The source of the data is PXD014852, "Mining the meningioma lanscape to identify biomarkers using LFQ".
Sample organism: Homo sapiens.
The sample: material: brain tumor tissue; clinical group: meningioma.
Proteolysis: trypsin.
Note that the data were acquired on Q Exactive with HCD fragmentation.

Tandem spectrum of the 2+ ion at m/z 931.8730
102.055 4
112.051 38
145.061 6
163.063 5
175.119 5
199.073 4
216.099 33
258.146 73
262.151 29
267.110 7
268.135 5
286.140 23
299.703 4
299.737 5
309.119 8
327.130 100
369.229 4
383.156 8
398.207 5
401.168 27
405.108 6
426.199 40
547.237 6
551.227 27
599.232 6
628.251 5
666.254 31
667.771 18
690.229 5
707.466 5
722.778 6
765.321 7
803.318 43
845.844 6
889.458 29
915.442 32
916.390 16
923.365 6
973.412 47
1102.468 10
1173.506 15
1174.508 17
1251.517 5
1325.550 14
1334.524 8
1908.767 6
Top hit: [+57.0215]-DLDEC[+57.0215]AEGLHDC[+57.0215]ESR, likely; alternatively D[+57.0215]LDEC[+57.0215]AEGLHDC[+57.0215]ESR, long shot
Too few site-determining ions to place the modification firmly.
Protein: Fibrillin-2 (FBN2, P35556)
Location: 2294-2308
Protein's organism: Homo sapiens
Assignments for the leading candidate: 102.055 [immonium E], 145.061 [a1], 175.119 [y1], 258.146 [a2], 262.151 [y2], 286.140 [b2], 383.156 [b3-H2O], 401.168 [b3], 405.108 [int(DEC[+57.0215])], 551.227 [y4], 666.254 [y5], 722.778 [y12-H2O^2], 803.318 [y6], 845.844 [y14^2], 916.390 [y7], 923.365 [p-NH3^2], 973.412 [y8], 1102.468 [y9], 1173.506 [y10], 1174.508 [y10 13C]